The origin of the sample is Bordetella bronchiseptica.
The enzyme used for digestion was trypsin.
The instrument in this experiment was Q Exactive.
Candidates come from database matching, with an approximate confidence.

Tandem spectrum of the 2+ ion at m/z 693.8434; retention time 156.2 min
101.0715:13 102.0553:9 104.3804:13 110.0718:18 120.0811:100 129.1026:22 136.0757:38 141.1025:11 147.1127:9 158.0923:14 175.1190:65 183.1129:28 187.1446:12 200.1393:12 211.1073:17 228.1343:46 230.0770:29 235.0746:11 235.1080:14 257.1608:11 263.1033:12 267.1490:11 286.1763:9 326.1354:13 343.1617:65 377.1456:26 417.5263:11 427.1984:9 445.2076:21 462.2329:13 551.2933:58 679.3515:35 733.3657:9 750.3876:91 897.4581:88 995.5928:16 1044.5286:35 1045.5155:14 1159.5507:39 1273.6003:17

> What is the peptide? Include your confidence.
1. INDFFAQGGYVR - 99%

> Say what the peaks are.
{"120.0811": "imm F", "750.3876": "y7", "897.4581": "y8", "175.1190": "y1", "343.1617": "b3", "551.2933": "y5", "228.1343": "b2", "1159.5507": "y10", "136.0757": "imm Y", "679.3515": "y6", "1044.5286": "y9", "230.0770": "int(ND)", "377.1456": "int(NDF)", "211.1073": "b2-17", "1273.6003": "y11", "158.0923": "y1-17", "235.1080": "int(DF-28)", "101.0715": "imm Q", "326.1354": "b3-17", "263.1033": "int(DF)", "200.1393": "a2", "257.1608": "y2-17", "733.3657": "y7-17"}

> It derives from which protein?
Receptor family ligand-binding protein (L490_3567, A0ABR4RJ93), residues 341 to 352.

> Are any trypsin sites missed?
No, none.

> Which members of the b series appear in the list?
b2 and b3.

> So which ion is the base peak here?
The ion imm F gives the peak at m/z 120.0811; it corresponds to the immonium ion of phenylalanine.